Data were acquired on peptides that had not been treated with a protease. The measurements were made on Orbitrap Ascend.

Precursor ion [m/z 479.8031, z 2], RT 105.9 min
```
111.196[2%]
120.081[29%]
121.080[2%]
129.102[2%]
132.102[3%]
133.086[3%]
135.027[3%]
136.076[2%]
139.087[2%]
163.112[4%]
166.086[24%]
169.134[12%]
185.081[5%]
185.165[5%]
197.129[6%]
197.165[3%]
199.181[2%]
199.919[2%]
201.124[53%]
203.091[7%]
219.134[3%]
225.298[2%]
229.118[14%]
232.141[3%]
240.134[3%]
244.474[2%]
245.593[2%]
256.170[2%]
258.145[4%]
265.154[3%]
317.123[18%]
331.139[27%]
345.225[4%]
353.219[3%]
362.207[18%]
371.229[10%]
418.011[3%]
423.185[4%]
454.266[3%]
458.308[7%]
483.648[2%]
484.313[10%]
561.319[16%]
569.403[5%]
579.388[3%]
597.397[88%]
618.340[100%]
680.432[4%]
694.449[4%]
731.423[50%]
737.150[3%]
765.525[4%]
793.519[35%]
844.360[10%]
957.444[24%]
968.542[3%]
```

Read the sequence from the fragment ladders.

Precursor (2+) at m/z 479.8031: neutral mass 957.592 Da.

y ladder as read from the C-terminus, with water plus a proton (19.018) as the base:
y1 166.086: +147.068 = F
y2 265.154: +99.068 = V
y3 362.207: +97.053 = P
From the final y ion to the whole peptide (MH+): 596.39 = an open gap

b series from the N-terminal end, starting value H+ (1.007):
b2 258.145: +257.138 = a gap that could be E + K, or R + T
b3 371.229: +113.084 = L/I
b4 484.313: +113.084 = L/I
b5 597.397: +113.084 = L/I
b6 694.449: +97.052 = P
b7 793.519: +99.070 = V
Interval from the last b ion to the full peptide (MH+ less H2O): 147.07 = F

Combined: (257.138 Da)LLLPVF. These steps give only the mass of each gap. Mass does not tell L from I, so L stands for either.

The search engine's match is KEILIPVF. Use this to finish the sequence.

Gap 257.138 -> KE (257.138)
The peptide's calculated mass is 957.590 Da.

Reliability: 99%
Assignments: 120.081: imm F | 166.086: y1 | 240.134: b2-18 | 258.145: b2 | 265.154: y2 | 353.219: b3-18 | 362.207: y3 | 371.229: b3 | 484.313: b4 | 569.403: a5 | 579.388: b5-18 | 597.397: b5 | 694.449: b6 | 765.525: a7 | 793.519: b7